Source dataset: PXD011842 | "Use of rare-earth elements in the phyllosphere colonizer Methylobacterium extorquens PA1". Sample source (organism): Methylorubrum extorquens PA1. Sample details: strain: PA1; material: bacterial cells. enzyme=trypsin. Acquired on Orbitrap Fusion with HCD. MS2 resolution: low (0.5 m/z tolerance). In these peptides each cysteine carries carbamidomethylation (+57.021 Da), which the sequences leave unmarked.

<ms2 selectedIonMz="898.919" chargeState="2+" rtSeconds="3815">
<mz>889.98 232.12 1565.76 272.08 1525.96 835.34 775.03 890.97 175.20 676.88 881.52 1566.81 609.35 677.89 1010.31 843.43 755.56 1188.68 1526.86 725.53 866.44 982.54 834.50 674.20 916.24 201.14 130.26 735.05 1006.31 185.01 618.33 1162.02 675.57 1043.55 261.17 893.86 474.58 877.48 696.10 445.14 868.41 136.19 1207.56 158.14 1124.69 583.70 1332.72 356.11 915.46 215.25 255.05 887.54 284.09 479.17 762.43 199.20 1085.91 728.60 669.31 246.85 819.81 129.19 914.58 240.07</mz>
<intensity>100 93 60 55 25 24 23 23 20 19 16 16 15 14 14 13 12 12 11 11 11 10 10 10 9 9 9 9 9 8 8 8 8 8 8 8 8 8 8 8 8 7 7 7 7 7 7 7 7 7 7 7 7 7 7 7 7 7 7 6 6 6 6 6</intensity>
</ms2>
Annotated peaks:
m/z 175.20: y1
m/z 232.12: y2
m/z 609.35: y5
m/z 835.34: y7
m/z 982.54: y8
m/z 676.88: y11++
m/z 834.50: y14++
m/z 445.14: b4
m/z 1188.68: b10
m/z 1565.76: b13
m/z 158.14: y1-NH3
m/z 215.25: y2-NH3
m/z 201.14: a2
m/z 889.98: precursor-H2O++
m/z 1566.81: b13 isotope
Match: EVSELTRFPEMMDGR
Confidence in the match: near certain, 99%
Modifications: none
Chemical formula: C75H121N21O26S2
Calculated monoisotopic mass: 1795.8233 Da
Explained intensity: 45%
Bonds covered: 7 of 14
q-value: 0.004
Protein match: Bifunctional purine biosynthesis protein PurH (purH, A0AAX3W8S3)
Location: 54-68
Measured neutral mass: 1795.823 Da